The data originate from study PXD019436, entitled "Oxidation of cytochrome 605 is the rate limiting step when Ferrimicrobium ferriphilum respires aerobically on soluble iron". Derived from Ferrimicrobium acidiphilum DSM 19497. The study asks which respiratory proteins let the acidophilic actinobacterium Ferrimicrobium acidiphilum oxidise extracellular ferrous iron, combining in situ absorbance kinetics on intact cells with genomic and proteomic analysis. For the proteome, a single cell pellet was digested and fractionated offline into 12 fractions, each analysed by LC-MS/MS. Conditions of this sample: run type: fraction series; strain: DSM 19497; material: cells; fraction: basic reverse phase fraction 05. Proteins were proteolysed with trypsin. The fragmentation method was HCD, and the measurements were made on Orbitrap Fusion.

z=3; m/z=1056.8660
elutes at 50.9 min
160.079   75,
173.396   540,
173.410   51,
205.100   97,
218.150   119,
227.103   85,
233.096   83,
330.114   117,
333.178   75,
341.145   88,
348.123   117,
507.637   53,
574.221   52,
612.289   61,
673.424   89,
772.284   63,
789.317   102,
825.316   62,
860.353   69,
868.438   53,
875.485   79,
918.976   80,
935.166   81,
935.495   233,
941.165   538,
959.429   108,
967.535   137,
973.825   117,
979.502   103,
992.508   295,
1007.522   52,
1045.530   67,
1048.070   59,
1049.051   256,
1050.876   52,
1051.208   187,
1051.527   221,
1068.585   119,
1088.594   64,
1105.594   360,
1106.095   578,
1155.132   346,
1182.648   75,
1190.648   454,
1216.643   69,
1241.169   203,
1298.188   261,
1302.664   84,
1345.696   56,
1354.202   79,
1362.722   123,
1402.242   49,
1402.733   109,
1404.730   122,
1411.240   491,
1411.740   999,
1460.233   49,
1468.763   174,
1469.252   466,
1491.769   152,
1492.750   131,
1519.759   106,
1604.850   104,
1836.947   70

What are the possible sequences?
MTDPENTAVLLFTMLSSTQNVSDKVIDAK, 99%

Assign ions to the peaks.
1411.74: y26 2+ isotope
1106.10: y20 2+ isotope
941.17: y26 3+
1411.24: y26 2+
1469.25: y27 2+ isotope
1190.65: y22 2+
1105.59: y20 2+
1155.13: y21 2+
992.51: y18 2+
1298.19: y24 2+
1049.05: y19 2+
1241.17: y23 2+
1051.21: parent-NH3 3+
1468.76: y27 2+
1491.77: y14
1362.72: y25 2+
1404.73: y13
218.15: y2
348.12: b3
330.11: b3-H2O
1402.73: y26-NH3 2+
959.43: b9
1604.85: y15
979.50: y27 3+
789.32: b7
205.10: a2
673.42: y6
341.15: internal-PEN
227.10: internal-PE
233.10: b2
918.98: y17 2+
1354.20: y25-NH3 2+
875.49: y8
333.18: y3
1836.95: y17
860.35: b8
1216.64: y11
1088.59: y10
772.28: b7-NH3
868.44: y16 2+
574.22: b5
1050.88: parent-H2O 3+
1460.23: y27-NH3 2+
1402.24: y26-H2O 2+